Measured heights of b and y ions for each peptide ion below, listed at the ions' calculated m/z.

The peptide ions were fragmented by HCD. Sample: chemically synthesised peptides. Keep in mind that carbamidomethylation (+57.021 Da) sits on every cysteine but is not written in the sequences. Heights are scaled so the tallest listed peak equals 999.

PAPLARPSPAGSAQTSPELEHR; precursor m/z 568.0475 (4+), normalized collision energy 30
(169.097 383) [b2]
(175.119 71) [y1]
(266.150 20) [b3]
(312.178 108) [y2]
(390.704 580) [y6^2+]
(395.732 35) [b8^2+]
(434.220 118) [y7^2+]
(441.220 74) [y3]
(479.777 22) [b10^2+]
(484.743 46) [y8^2+]
(508.288 34) [b11^2+]
(548.773 31) [y9^2+]
(551.804 148) [b12^2+]
(554.305 139) [y4]
(584.291 39) [y10^2+]
(587.322 148) [b13^2+]
(651.352 144) [b14^2+]
(683.347 130) [y5]
(701.031 188) [y20^3+]
(701.875 40) [b15^2+]
(724.710 30) [y21^3+]
(780.400 999) [y6]
(790.457 51) [b8]
(867.432 227) [y7]
(968.480 199) [y8]
(1096.538 36) [y9]
(1173.637 27) [b13]

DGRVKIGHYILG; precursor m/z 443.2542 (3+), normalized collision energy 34
(173.056 5) [b2]
(189.123 182) [y2]
(329.157 32) [b3]
(335.206 12) [b6^2+]
(386.721 63) [y7^2+]
(428.225 15) [b4]
(432.246 626) [b8^2+]
(513.778 999) [b9^2+]
(556.320 453) [b5]
(570.320 351) [b10^2+]
(626.862 7) [b11^2+]
(669.404 16) [b6]
(726.426 19) [b7]
(772.435 15) [y7]
(863.485 16) [b8]
(1026.548 5) [b9]

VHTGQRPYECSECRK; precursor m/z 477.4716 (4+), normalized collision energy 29
(147.113 31) [y1]
(232.126 50) [y3^2+]
(237.135 315) [b2]
(338.182 41) [b3]
(340.163 12) [y5^2+]
(420.179 63) [y6^2+]
(439.200 12) [b11^3+]
(462.208 12) [y10^3+]
(463.245 106) [y3]
(470.243 31) [b8^2+]
(504.894 11) [y11^3+]
(523.901 124) [y12^3+]
(534.765 59) [b9^2+]
(557.584 999) [y13^3+]
(587.591 27) [b14^3+]
(592.287 79) [y4]
(603.270 214) [y14^3+]
(614.758 79) [y9^2+]
(658.296 16) [b11^2+]
(679.319 84) [y5]
(692.808 16) [y10^2+]
(722.817 14) [b12^2+]
(756.838 38) [y11^2+]
(785.348 80) [y12^2+]
(835.872 32) [y13^2+]
(839.350 43) [y6]
(968.392 10) [y7]

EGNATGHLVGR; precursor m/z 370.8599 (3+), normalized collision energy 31
(175.119 127) [y1]
(187.071 17) [b2]
(222.650 10) [y4^2+]
(232.140 289) [y2]
(291.180 543) [y5^2+]
(301.114 6) [b3]
(319.690 376) [y6^2+]
(331.209 646) [y3]
(370.214 263) [y7^2+]
(405.733 105) [y8^2+]
(444.293 999) [y4]
(462.754 6) [y9^2+]
(491.265 12) [y10^2+]
(581.352 148) [y5]
(638.373 280) [y6]
(739.421 67) [y7]
(810.458 12) [y8]

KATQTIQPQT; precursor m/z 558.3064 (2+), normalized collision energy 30
(120.066 58) [y1]
(200.139 32) [b2]
(248.124 99) [y2]
(265.650 12) [b5^2+]
(301.187 32) [b3]
(322.192 51) [b6^2+]
(345.177 926) [y3]
(386.222 53) [b7^2+]
(429.246 61) [b4]
(434.748 34) [b8^2+]
(473.235 36) [y4]
(498.777 4) [b9^2+]
(530.293 109) [b5]
(643.377 307) [b6]
(771.436 999) [b7]
(868.489 27) [b8]
(987.511 3) [y9]
(996.547 33) [b9]

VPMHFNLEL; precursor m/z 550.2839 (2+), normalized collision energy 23
(132.102 403) [y1]
(197.128 44) [b2]
(261.145 134) [y2]
(363.673 33) [b6^2+]
(374.229 27) [y3]
(420.215 200) [b7^2+]
(465.228 40) [b4]
(484.737 999) [b8^2+]
(488.271 10) [y4]
(500.750 158) [y8^2+]
(612.296 46) [b5]
(635.340 12) [y5]
(726.339 168) [b6]
(839.423 599) [b7]
(903.439 33) [y7]
(968.466 734) [b8]
(1000.492 111) [y8]

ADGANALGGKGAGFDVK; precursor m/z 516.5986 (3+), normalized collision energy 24
(147.113 26) [y1]
(187.071 213) [b2]
(244.093 63) [b3]
(246.181 147) [y2]
(315.130 19) [b4]
(361.208 6) [y3]
(411.229 5) [y8^2+]
(429.173 11) [b5]
(439.740 13) [y9^2+]
(468.251 117) [y10^2+]
(500.210 9) [b6]
(508.277 3) [y4]
(524.793 136) [y11^2+]
(560.311 131) [y12^2+]
(565.298 25) [y5]
(613.294 7) [b7]
(617.333 438) [y13^2+]
(636.335 6) [y6]
(651.807 20) [b15^2+]
(652.852 84) [y14^2+]
(681.362 999) [y15^2+]
(693.357 37) [y7]
(738.876 342) [y16^2+]
(821.452 4) [y8]
(878.473 9) [y9]
(935.495 37) [y10]
(1048.579 13) [y11]

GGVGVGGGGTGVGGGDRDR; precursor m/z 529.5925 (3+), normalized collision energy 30
(115.050 4) [b2]
(175.119 43) [y1]
(214.119 44) [b3]
(223.627 4) [y3^2+]
(271.140 140) [b4]
(366.673 5) [y7^2+]
(370.208 42) [b5]
(427.230 8) [b6]
(444.718 11) [y9^2+]
(446.247 12) [y3]
(495.242 12) [y10^2+]
(523.752 17) [y11^2+]
(541.273 7) [b8]
(552.263 46) [y12^2+]
(561.274 10) [y4]
(580.774 165) [y13^2+]
(609.284 999) [y14^2+]
(658.819 146) [y15^2+]
(687.329 408) [y16^2+]
(732.338 10) [y7]
(736.864 7) [y17^2+]

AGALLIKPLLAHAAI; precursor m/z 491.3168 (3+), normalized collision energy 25
(129.066 210) [b2]
(132.102 68) [y1]
(200.103 366) [b3]
(203.139 27) [y2]
(274.176 18) [y3]
(298.182 10) [y6^2+]
(313.187 186) [b4]
(334.229 16) [b7^2+]
(382.755 7) [b8^2+]
(403.250 158) [y8^2+]
(411.235 54) [y4]
(426.271 156) [b5]
(467.298 207) [y9^2+]
(482.272 78) [y5]
(523.840 271) [y10^2+]
(539.355 57) [b6]
(580.382 999) [y11^2+]
(595.356 68) [y6]
(599.887 131) [b12^2+]
(635.406 114) [b13^2+]
(636.924 601) [y12^2+]
(667.450 15) [b7]
(670.924 72) [b14^2+]
(672.442 325) [y13^2+]
(700.953 603) [y14^2+]
(708.440 21) [y7]
(805.493 463) [y8]
(877.587 17) [b9]
(933.588 73) [y9]
(990.671 17) [b10]
(1046.672 30) [y10]
(1061.708 14) [b11]